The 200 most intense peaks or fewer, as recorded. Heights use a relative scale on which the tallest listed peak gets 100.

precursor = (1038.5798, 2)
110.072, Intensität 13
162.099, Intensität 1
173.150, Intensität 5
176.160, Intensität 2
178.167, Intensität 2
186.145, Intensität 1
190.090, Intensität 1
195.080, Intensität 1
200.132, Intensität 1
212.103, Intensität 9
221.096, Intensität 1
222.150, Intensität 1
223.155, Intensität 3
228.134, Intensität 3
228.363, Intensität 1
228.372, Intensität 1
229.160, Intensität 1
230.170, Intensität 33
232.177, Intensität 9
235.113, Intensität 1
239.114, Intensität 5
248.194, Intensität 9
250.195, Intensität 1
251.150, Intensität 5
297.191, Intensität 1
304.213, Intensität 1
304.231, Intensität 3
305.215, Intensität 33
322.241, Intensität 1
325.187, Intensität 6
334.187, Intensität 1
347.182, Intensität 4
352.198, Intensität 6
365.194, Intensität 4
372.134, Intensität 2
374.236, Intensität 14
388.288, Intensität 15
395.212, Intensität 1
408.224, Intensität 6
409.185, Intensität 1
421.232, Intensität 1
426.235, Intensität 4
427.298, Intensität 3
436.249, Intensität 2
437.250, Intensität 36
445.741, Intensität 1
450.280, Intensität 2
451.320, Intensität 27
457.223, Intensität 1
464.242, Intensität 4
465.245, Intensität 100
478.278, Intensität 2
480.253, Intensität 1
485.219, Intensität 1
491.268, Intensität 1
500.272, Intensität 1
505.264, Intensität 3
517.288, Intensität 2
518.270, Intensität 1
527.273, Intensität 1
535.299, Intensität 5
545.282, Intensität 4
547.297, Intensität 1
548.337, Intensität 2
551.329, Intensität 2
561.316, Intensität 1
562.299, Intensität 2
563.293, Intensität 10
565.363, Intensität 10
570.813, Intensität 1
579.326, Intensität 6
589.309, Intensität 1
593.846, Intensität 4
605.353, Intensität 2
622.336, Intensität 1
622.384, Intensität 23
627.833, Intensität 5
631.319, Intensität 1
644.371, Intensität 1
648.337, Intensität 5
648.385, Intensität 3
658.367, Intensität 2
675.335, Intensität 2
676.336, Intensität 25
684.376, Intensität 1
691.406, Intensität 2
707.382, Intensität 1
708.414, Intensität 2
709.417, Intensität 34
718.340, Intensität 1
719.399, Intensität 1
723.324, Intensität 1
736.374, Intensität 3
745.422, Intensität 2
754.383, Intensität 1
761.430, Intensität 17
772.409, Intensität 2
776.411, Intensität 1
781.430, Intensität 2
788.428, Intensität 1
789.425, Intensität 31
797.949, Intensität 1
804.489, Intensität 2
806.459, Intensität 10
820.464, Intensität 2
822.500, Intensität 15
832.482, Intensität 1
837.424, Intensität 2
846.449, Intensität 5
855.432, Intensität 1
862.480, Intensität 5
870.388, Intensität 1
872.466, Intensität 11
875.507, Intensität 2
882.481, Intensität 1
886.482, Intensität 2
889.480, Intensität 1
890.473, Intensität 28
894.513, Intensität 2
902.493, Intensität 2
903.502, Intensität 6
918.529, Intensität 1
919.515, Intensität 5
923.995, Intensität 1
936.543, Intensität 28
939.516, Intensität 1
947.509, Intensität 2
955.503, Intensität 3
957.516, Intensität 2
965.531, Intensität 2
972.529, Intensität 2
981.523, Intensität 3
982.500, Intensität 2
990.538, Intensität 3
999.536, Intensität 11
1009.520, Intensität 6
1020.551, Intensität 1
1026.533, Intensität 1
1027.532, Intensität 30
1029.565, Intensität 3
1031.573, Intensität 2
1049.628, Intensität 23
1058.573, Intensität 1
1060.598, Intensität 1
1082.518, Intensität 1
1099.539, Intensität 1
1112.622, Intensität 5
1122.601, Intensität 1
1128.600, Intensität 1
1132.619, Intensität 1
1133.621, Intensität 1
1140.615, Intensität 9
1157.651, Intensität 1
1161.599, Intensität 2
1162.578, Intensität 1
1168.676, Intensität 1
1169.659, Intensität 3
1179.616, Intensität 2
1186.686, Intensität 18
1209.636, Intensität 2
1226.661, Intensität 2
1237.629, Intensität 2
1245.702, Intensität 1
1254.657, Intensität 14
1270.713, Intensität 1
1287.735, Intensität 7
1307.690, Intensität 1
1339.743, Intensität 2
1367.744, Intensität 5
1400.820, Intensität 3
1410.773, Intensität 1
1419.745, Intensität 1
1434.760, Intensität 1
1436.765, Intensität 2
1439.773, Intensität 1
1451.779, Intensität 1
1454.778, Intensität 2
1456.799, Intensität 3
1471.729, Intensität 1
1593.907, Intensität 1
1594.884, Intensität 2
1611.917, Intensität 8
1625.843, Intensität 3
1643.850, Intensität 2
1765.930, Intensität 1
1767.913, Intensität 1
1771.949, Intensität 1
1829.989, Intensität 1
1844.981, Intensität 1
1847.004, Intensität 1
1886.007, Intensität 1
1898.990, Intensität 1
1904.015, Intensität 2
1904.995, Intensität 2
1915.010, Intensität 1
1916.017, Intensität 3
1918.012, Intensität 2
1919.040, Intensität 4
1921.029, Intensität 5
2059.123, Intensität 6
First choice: [TMTpro]-C[Carbamidomethyl]PNLTHLNLSGNK[TMTpro]
Estimated probability: 0.99
Other contenders: none in contention
Mods: a TMTpro tag on the N-terminus, carbamidomethylation on C1 and a TMTpro tag on K13; Elemental formula: C77[13C]14H152N22[15N]4O26S; Calculated monoisotopic mass: 2075.1443 Da; Intensity explained: 71%; Order not fixed by the main ion series: none
Assignments: 110.072 imm. H, 212.103 internal PN, 223.155 internal HL-CO, 228.134 internal NL, 239.114 internal TH, 251.150 internal HL, 305.215 intact tag, 325.187 internal PNL, 334.187 internal LTH-H2O, 352.198 internal LTH, 365.194 internal HLN, 426.235 internal PNLT, 437.250 a1, 451.320 y1, 465.245 b1, 478.278 internal HLNL, 505.264 b6-H2O^2, 548.337 y2-NH3, 562.299 b2, 563.293 internal PNLTH, 565.363 y2, 570.813 b7^2, 593.846 y8^2, 605.353 y3-NH3, 622.384 y3, 627.833 b8^2, 644.371 y9^2, 676.336 b3, 684.376 b9^2, 691.406 y4-H2O, 709.417 y4, 761.430 a4, 789.425 b4, 797.949 y12-NH3^2, 804.489 y5-H2O, 806.459 y12^2, 822.500 y5, 862.480 a5, 872.466 b5-H2O, 890.473 b5, 918.529 y6-H2O, 919.515 y6-NH3, 936.543 y6, 999.536 a6, 1009.520 b6-H2O, 1027.532 b6, 1029.565 p-H2O^2, 1049.628 y7, 1112.622 a7, 1122.601 b7-H2O, 1140.615 b7, 1168.676 y8-H2O, 1169.659 y8-NH3, 1186.686 y8, 1226.661 a8, 1237.629 b8-NH3, 1254.657 b8, 1270.713 y9-NH3, 1287.735 y9, 1339.743 a9, 1367.744 b9, 1400.820 y10, 1436.765 b10-H2O, 1454.778 b10, 1593.907 y12-H2O, 1594.884 y12-NH3, 1611.917 y12, 1625.843 b12

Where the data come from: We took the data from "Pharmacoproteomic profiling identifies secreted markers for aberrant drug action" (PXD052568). The material is from Homo sapiens. Sample conditions: strain: HepaRG. Protease used: trypsin.